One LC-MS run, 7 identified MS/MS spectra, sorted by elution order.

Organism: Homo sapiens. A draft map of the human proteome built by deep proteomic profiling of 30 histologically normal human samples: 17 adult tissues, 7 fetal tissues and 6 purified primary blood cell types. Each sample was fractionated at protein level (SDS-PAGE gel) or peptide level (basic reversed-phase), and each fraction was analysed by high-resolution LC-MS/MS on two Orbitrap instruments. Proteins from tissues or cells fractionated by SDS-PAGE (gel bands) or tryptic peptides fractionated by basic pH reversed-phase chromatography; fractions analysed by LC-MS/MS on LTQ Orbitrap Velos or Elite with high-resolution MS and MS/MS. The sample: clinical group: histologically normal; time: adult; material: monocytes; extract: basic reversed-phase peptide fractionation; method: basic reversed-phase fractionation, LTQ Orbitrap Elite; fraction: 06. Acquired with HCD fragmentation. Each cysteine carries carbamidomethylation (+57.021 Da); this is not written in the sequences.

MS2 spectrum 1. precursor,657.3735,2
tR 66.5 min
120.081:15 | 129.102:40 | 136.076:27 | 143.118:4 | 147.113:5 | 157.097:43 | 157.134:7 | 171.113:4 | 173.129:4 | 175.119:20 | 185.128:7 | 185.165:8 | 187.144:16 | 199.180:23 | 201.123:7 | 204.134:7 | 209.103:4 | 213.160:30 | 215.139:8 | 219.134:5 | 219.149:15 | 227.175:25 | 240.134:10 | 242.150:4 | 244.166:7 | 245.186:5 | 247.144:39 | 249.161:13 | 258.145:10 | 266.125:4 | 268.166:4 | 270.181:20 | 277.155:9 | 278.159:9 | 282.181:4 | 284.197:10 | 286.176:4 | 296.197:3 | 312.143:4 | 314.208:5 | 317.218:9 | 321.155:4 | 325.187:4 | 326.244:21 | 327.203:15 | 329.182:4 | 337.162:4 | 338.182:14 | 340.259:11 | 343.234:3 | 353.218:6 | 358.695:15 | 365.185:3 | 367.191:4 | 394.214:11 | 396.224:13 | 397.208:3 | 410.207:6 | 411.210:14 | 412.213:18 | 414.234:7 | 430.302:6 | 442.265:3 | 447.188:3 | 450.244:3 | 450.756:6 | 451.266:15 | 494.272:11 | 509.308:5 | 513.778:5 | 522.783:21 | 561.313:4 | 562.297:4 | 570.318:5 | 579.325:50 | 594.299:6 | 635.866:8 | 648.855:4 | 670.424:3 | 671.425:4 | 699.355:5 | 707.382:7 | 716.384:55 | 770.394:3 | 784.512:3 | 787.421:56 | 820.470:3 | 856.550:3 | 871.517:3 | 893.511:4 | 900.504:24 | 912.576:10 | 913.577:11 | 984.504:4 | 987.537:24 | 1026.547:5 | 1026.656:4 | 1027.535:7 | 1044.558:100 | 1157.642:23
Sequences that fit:
* [+43.0058]-LLGSLAHQIYR: good
Formula: C59H96N18O16 | Cleavages seen: 10 of 10 | Neutral mass: 1312.732 Da
Fragment ions:
- a1, 129.10
- immonium Y, 136.08
- int. LG-28, 143.12
- b1, 157.10
- int. LA-28, 157.13
- int. LG, 171.11
- int. SL-28, 173.13
- y1, 175.12
- int. LA, 185.13
- int. SL, 201.12
- int. AH, 209.10
- int. LGS-18, 240.13
- int. QI, 242.15
- int. IY-28, 249.16
- int. LGS, 258.15
- int. HQ, 266.13
- b2, 270.18
- int. IY, 277.16
- y2-17, 321.16
- b3, 327.20
- int. GSLA, 329.18
- int. AHQ, 337.16
- y2, 338.18
- y5(2+), 358.70
- y6(2+), 394.21
- b4-18, 396.22
- b4, 414.23
- int. LAHQ, 450.24
- y7(2+), 450.76
- y3, 451.27
- y8(2+), 494.27
- b5-18, 509.31
- y9-18(2+), 513.78
- y9(2+), 522.78
- b10-18(2+), 561.31
- y4-17, 562.30
- b10(2+), 570.32
- y4, 579.33
- precursor-17(2+), 648.86
- y5-17, 699.36
- y5, 716.38
- y6-17, 770.39
- y6, 787.42
- y7, 900.50
- y8, 987.54
- y9-18, 1026.55
- y9-17, 1027.54
- y9, 1044.56
- y10, 1157.64

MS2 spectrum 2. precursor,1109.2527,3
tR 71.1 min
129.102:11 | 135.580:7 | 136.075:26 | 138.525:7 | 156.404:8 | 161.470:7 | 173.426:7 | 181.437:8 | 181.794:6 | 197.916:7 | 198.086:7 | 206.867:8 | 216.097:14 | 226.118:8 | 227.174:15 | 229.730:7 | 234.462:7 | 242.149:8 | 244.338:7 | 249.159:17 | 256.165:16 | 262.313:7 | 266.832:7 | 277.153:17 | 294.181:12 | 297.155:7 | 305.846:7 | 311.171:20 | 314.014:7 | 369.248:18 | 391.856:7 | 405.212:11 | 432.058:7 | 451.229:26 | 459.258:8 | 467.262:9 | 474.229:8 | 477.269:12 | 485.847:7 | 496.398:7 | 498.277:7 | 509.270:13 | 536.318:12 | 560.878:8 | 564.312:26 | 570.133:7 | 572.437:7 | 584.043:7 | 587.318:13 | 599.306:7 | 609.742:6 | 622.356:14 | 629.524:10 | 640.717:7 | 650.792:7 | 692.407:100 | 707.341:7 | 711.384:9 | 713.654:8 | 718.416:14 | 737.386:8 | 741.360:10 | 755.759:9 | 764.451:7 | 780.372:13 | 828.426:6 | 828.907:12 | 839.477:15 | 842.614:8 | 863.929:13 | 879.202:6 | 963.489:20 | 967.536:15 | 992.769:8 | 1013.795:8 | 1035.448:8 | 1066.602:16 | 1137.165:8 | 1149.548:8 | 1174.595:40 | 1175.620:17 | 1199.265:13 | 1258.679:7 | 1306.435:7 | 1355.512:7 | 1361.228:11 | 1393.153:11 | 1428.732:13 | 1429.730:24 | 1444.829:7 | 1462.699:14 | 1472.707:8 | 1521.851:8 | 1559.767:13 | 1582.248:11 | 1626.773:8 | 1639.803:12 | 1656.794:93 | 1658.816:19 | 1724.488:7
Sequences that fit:
* YLQSLLLFPPQQLKPPPELCPEDINTFK: good
Formula: C156H241N35O43S | Cleavages seen: 13 of 27 | Neutral mass: 3324.736 Da
Fragment ions:
- y1-18, 129.10
- immonium Y, 136.08
- a2, 249.16
- b2, 277.15
- y2, 294.18
- b3, 405.21
- int. PPQQ, 451.23
- int. PQQL, 467.26
- b4-18, 474.23
- y4, 509.27
- int. PPQQL, 564.31
- b5-18, 587.32
- y5, 622.36
- int. PPQQLK, 692.41
- b6, 718.42
- y6, 737.39
- y13(2+), 780.37
- y14(2+), 828.91
- y8, 963.49
- y20(2+), 1174.60
- y23(2+), 1361.23
- y12, 1462.70
- y13, 1559.77
- y14, 1656.79

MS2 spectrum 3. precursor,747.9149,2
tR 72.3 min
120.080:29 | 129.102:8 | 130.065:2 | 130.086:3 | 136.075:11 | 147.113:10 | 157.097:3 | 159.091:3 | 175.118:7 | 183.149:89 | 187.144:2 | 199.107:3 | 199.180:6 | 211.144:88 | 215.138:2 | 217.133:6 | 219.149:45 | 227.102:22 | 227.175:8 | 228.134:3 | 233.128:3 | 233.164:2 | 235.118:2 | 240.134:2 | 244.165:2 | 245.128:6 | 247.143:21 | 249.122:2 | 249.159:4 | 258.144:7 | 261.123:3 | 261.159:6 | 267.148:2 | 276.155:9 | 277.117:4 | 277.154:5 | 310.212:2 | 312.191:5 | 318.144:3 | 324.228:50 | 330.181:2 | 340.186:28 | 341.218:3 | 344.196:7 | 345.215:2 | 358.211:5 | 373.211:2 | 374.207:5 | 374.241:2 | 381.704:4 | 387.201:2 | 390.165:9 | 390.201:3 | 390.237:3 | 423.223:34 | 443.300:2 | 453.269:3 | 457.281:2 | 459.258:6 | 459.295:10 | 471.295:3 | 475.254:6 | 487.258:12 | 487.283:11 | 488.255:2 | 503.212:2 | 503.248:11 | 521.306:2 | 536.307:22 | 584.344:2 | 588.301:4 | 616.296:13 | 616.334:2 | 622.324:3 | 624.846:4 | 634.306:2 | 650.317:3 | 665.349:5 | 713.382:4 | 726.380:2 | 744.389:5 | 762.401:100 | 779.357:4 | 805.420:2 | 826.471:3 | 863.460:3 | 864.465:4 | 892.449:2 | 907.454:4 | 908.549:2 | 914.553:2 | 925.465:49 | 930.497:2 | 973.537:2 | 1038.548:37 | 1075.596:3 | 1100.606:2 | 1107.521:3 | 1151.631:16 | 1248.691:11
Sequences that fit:
* VFPLLYPEIFEK: firm
Formula: C76H111N13O18 | Cleavages seen: 10 of 11 | Neutral mass: 1493.815 Da
Fragment ions:
- immonium F, 120.08
- y1-18, 129.10
- y1-17, 130.09
- immonium Y, 136.08
- y1, 147.11
- int. PL-28, 183.15
- int. PE-28, 199.11
- int. LL-28, 199.18
- int. PL, 211.14
- int. FP-28, 217.13
- a2, 219.15
- int. PE, 227.10
- int. LL, 227.18
- int. YP-28, 233.13
- int. IF-28, 233.16
- int. FP, 245.13
- b2, 247.14
- int. FE-28, 249.12
- int. LY-28, 249.16
- y2-18, 258.14
- int. YP, 261.12
- int. IF, 261.16
- y2, 276.16
- int. FE, 277.12
- int. LY, 277.15
- int. PLL, 324.23
- int. PEI, 340.19
- b3, 344.20
- int. FPL, 358.21
- int. LYP, 374.21
- y6(2+), 381.70
- int. YPE, 390.17
- int. EIF, 390.20
- int. LLY, 390.24
- y3, 423.22
- b4, 457.28
- int. FPLL, 471.30
- int. LYPE, 503.25
- y4, 536.31
- int. PLLYP, 584.34
- int. PEIFE, 616.30
- y10-17(2+), 616.33
- y10(2+), 624.85
- y5, 665.35
- int. PLLYPE, 713.38
- y6-18, 744.39
- y6, 762.40
- y7-18, 907.45
- y7, 925.47
- y8, 1038.55
- y9, 1151.63
- y10, 1248.69

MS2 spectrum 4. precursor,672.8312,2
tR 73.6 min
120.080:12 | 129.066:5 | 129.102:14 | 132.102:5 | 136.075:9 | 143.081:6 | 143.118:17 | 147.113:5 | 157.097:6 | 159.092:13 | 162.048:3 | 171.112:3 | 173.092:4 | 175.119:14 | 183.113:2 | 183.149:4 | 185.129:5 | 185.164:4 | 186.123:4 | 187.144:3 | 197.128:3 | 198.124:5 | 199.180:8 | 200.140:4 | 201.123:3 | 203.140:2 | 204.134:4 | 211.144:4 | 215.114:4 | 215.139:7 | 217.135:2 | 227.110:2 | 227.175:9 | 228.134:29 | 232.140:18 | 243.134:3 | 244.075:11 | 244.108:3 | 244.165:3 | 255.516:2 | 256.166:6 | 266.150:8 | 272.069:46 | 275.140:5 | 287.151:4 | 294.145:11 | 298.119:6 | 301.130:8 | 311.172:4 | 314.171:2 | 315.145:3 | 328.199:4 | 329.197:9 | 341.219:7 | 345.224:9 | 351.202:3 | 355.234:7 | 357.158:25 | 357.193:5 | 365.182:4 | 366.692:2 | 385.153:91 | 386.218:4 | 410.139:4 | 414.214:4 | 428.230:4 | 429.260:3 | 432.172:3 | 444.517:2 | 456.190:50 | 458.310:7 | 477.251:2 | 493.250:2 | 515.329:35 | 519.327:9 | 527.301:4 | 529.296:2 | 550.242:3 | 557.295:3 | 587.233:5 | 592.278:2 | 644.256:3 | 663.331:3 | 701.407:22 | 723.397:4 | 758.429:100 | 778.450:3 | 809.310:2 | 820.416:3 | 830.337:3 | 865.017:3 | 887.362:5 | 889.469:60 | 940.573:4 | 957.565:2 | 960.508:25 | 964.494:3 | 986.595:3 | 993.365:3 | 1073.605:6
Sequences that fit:
* [-17.0265]-QCLAMGWGLLGR: firm
Formula: C59H93N17O15S2 | Cleavages seen: 10 of 11 | Neutral mass: 1343.648 Da
Fragment ions:
- int. GL-28, 143.12
- immonium W, 159.09
- int. GL, 171.11
- y1, 175.12
- int. LA, 185.13
- int. LL-28, 199.18
- y2-17, 215.11
- int. LL, 227.18
- y2, 232.14
- a2, 244.08
- int. GW, 244.11
- b2, 272.07
- int. GWG, 301.13
- y3-17, 328.20
- int. GLLG, 341.22
- y3, 345.22
- a3, 357.16
- int. WGL, 357.19
- b3, 385.15
- int. GWGL, 414.21
- int. MGWG, 432.17
- b4, 456.19
- y4, 458.31
- y5, 515.33
- b5, 587.23
- b6, 644.26
- y6, 701.41
- y7, 758.43
- b7, 830.34
- y8, 889.47
- y9, 960.51

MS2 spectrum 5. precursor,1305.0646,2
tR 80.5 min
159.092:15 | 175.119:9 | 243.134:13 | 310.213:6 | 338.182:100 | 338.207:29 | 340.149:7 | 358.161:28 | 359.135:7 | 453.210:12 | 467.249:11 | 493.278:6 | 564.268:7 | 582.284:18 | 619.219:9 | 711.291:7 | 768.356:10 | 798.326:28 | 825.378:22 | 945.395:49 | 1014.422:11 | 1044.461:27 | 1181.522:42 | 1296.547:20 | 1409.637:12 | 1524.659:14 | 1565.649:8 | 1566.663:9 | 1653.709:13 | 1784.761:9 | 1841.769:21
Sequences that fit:
* [-17.0265]-QLLEDWGMEDIDHVFSEEDYR: firm
Formula: C115H161N27O41S | Cleavages seen: 17 of 20 | Neutral mass: 2608.115 Da
Fragment ions:
- immonium W, 159.09
- y1, 175.12
- int. LE, 243.13
- a3, 310.21
- y2, 338.18
- b3, 338.21
- int. LED-18, 340.15
- int. LED, 358.16
- int. DWG, 359.14
- y3, 453.21
- b4, 467.25
- b5-18, 564.27
- b5, 582.28
- y5, 711.29
- b6, 768.36
- y6, 798.33
- b7, 825.38
- y7, 945.40
- y8, 1044.46
- y9, 1181.52
- y10, 1296.55
- y11, 1409.64
- y12, 1524.66
- b13, 1565.65
- b13 M+1, 1566.66
- y13, 1653.71
- y14, 1784.76
- y15, 1841.77

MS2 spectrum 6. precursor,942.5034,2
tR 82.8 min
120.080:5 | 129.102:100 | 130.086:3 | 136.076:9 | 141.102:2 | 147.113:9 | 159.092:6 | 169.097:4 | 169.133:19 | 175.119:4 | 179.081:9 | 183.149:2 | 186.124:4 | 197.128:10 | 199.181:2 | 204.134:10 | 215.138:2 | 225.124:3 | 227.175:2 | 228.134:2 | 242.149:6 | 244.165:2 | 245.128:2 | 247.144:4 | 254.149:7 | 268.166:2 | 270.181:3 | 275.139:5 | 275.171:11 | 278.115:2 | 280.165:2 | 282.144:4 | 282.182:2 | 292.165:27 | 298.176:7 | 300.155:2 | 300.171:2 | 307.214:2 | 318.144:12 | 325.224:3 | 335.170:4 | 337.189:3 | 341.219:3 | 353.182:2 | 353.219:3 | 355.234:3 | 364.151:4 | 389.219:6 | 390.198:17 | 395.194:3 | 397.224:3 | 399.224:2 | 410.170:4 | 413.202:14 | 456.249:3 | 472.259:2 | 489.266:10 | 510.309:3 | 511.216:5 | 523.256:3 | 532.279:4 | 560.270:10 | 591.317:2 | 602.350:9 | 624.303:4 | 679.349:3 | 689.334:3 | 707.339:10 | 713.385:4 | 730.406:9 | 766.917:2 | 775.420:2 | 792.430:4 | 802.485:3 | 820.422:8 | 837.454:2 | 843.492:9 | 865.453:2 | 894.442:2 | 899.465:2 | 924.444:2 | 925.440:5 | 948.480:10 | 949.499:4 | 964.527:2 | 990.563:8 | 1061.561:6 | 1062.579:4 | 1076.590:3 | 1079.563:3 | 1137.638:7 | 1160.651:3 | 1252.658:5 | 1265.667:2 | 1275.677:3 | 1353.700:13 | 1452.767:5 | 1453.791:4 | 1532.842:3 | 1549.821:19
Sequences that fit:
* [+43.0058]-YKPVTDFFLQLVDAGK: firm
Formula: C89H134N20O25 | Cleavages seen: 14 of 15 | Neutral mass: 1882.992 Da
Fragment ions:
- immonium F, 120.08
- y1-18, 129.10
- y1-17, 130.09
- immonium Y, 136.08
- y1, 147.11
- a1, 179.08
- y2-18, 186.12
- y2, 204.13
- y3, 275.17
- int. PVT-18, 280.17
- int. PVT, 298.18
- b2-17, 318.14
- int. KPV, 325.22
- b2, 335.17
- int. QLV, 341.22
- int. LQL, 355.23
- int. TDF, 364.15
- int. FLQ, 389.22
- y4, 390.20
- int. LVDA, 399.22
- int. DFF, 410.17
- int. PVTD, 413.20
- y5, 489.27
- int. TDFF, 511.22
- int. DFFL, 523.26
- int. PVTDF, 560.27
- y6, 602.35
- int. PVTDFF, 707.34
- y7-17, 713.39
- y7, 730.41
- y14(2+), 775.42
- y8, 843.49
- b7, 894.44
- y9, 990.56
- y10, 1137.64
- y11, 1252.66
- y12, 1353.70
- y13, 1452.77
- y14, 1549.82

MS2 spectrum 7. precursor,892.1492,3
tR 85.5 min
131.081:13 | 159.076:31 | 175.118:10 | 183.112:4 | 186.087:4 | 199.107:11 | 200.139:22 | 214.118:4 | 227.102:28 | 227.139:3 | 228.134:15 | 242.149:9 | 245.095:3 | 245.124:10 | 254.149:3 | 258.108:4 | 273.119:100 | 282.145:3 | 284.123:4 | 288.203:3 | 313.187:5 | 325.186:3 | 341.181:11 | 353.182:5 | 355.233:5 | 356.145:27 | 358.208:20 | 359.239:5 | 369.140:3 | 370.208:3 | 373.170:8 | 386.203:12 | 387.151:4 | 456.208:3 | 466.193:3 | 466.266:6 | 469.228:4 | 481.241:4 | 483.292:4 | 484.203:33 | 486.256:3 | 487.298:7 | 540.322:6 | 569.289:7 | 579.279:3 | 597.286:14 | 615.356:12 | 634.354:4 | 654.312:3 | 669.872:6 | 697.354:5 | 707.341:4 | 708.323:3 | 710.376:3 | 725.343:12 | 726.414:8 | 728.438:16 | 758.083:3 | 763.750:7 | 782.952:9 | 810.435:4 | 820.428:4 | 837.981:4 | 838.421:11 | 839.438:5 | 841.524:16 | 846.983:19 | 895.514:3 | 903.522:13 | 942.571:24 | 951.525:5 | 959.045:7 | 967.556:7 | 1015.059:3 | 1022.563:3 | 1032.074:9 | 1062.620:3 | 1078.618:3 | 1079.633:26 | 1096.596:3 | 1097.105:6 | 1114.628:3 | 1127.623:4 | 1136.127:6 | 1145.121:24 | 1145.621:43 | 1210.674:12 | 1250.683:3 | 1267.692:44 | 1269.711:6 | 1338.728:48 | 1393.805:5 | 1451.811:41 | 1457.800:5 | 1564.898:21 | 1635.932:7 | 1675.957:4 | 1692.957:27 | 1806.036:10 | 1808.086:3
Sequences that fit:
* SANLPEEQLGALLAGMHTLLQQALR: firm
Formula: C116H196N34O36S | Cleavages seen: 23 of 24 | Neutral mass: 2673.426 Da
Fragment ions:
- a2, 131.08
- b2, 159.08
- y1, 175.12
- int. AN, 186.09
- int. PE-28, 199.11
- int. NL-28, 200.14
- int. PE, 227.10
- int. NL, 228.13
- int. QL, 242.15
- a3, 245.12
- int. EQ, 258.11
- b3, 273.12
- y2, 288.20
- int. QAL, 313.19
- int. NLP, 325.19
- int. LLQ, 355.23
- int. PEE, 356.15
- a4, 358.21
- y3, 359.24
- int. EEQ-18, 369.14
- int. LQQ, 370.21
- b4, 386.20
- int. EEQ, 387.15
- int. LPEE, 469.23
- int. LLQQ, 483.29
- int. PEEQ, 484.20
- y4, 487.30
- y9(2+), 540.32
- int. PEEQL, 597.29
- y5, 615.36
- y11(2+), 634.35
- int. PEEQLG, 654.31
- y12(2+), 669.87
- y13(2+), 726.41
- y6, 728.44
- y14(2+), 782.95
- y16-18(2+), 837.98
- y7, 841.52
- y16(2+), 846.98
- y17(2+), 903.52
- y8, 942.57
- y18-17(2+), 959.05
- y18(2+), 967.56
- y19(2+), 1032.07
- y9, 1079.63
- y20(2+), 1096.60
- y20(2+) M+1, 1097.11
- y21(2+), 1145.12
- y21(2+) M+1, 1145.62
- y10, 1210.67
- y11, 1267.69
- y12, 1338.73
- y13, 1451.81
- y14, 1564.90
- y15, 1635.93
- y16, 1692.96
- y17, 1806.04